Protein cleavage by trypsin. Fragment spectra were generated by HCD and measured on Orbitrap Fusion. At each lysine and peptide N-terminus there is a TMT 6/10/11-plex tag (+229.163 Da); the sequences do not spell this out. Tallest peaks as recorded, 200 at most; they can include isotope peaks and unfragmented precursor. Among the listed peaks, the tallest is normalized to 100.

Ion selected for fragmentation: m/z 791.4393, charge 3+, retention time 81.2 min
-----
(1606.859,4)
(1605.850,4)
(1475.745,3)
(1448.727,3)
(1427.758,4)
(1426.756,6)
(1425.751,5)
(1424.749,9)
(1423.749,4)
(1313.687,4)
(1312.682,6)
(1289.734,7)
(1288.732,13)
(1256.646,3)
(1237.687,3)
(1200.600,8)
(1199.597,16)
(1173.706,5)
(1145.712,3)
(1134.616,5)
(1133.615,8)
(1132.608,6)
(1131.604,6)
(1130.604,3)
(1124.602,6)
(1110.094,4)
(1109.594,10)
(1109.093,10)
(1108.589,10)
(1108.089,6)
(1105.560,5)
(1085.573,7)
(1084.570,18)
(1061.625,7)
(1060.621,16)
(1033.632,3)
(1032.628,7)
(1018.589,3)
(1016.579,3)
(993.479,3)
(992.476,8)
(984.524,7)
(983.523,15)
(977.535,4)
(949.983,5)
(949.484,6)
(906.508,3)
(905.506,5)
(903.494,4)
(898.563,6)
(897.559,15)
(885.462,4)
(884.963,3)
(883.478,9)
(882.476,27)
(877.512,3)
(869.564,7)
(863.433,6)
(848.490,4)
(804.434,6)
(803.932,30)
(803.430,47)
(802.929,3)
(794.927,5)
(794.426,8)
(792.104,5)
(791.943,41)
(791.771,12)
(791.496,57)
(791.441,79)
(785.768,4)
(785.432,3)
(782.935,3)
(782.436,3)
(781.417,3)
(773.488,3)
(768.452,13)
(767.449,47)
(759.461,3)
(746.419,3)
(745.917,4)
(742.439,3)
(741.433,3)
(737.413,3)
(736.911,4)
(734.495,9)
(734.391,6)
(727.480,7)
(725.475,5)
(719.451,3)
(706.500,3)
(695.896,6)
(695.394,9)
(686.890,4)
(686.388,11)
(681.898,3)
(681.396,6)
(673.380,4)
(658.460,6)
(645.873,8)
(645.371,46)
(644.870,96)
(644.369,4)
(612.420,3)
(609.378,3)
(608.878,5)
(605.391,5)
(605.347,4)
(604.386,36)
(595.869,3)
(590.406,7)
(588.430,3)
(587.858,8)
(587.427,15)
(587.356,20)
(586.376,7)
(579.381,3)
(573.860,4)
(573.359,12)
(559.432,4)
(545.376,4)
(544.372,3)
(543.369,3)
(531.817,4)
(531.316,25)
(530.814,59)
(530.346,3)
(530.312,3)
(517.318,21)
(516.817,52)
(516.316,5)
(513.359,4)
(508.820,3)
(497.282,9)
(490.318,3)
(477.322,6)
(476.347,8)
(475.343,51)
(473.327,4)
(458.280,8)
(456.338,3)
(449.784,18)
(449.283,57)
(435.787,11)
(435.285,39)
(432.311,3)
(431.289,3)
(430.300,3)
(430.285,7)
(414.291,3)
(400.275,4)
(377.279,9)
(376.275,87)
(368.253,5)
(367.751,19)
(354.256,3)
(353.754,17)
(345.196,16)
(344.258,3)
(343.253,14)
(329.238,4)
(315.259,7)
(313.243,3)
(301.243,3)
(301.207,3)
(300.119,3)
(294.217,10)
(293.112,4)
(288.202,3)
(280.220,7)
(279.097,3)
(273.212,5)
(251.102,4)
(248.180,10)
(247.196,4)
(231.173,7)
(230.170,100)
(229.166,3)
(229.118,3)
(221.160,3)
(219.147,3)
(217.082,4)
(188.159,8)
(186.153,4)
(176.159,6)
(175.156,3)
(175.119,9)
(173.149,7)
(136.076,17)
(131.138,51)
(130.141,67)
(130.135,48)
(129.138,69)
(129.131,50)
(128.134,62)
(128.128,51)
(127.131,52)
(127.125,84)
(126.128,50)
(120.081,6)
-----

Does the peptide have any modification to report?
None to report.

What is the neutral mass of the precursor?
By the relation M = (m/z − 1.00728) × 3, M is 2371.296 Da.

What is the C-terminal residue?
It is lysine (K).

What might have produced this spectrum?
KFYYIDTTDYEVK, confident

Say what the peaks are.
y1 = 376.275 | y2 = 475.343 | y3 = 604.386 | y4 = 767.449 | y5 = 882.476 | y6 = 983.523 | y7 = 1084.570 | y8 = 1199.597 | y9 = 1312.682 | y10 = 1475.745 | b1 = 587.427 | b1²⁺ = 294.217 | b2 = 734.495 | b2²⁺ = 367.751 | b3 = 897.559 | b3²⁺ = 449.283 | b4 = 1060.621 | b4²⁺ = 530.814 | b5 = 1173.706 | b5²⁺ = 587.356 | b6 = 1288.732 | b6²⁺ = 644.870 | b7²⁺ = 695.394 | b8²⁺ = 745.917 | b9 = 1605.850 | b9²⁺ = 803.430 | b10²⁺ = 884.963 | b11²⁺ = 949.484 | y3-H2O = 586.376 | b7-H2O²⁺ = 686.388 | b8-H2O²⁺ = 736.911 | b9-H2O²⁺ = 794.426 | a1 = 559.432 | a2 = 706.500 | a3 = 869.564 | a4 = 1032.628 | a5 = 1145.712 | p-H2O³⁺ = 785.432 | p³⁺ = 791.441 | DT internal = 217.082 | ID internal = 229.118 | DY-CO internal = 251.102 | DY internal = 279.097 | YE internal = 293.112 | immonium F = 120.081 | immonium Y = 136.076 | intact tag = 230.170 | reporter ion = 126.128 | reporter ion = 127.125 | reporter ion = 127.131 | reporter ion = 128.128 | reporter ion = 128.134 | reporter ion = 129.131 | reporter ion = 129.138 | reporter ion = 130.135 | reporter ion = 130.141 | reporter ion = 131.138 | intact tag 13C = 231.173 | b2²⁺ 13C = 368.253 | y1 13C = 377.279 | b3²⁺ 13C = 449.784 | y2 13C = 476.347 | b4²⁺ 13C = 531.316 | b4²⁺ 13C2 = 531.817 | b5²⁺ 13C = 587.858 | b1 13C = 588.430 | y3 13C = 605.391 | b6²⁺ 13C = 645.371 | b6²⁺ 13C2 = 645.873 | b7-H2O²⁺ 13C = 686.890 | b7²⁺ 13C = 695.896 | b8-H2O²⁺ 13C = 737.413 | b8²⁺ 13C = 746.419 | y4 13C = 768.452 | p-H2O³⁺ 13C = 785.768 | p³⁺ 13C = 791.771 | p³⁺ 13C2 = 792.104 | b9-H2O²⁺ 13C = 794.927 | b9²⁺ 13C = 803.932 | b9²⁺ 13C2 = 804.434 | y5 13C = 883.478 | b10²⁺ 13C = 885.462 | b3 13C = 898.563 | b11²⁺ 13C = 949.983 | y6 13C = 984.524 | a4 13C = 1033.632 | b4 13C = 1061.625 | y7 13C = 1085.573 | y8 13C = 1200.600 | b6 13C = 1289.734 | y9 13C = 1313.687 | b9 13C = 1606.859

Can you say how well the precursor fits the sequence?
The m/z should be 791.4379 in theory, so the error is +1.7 ppm.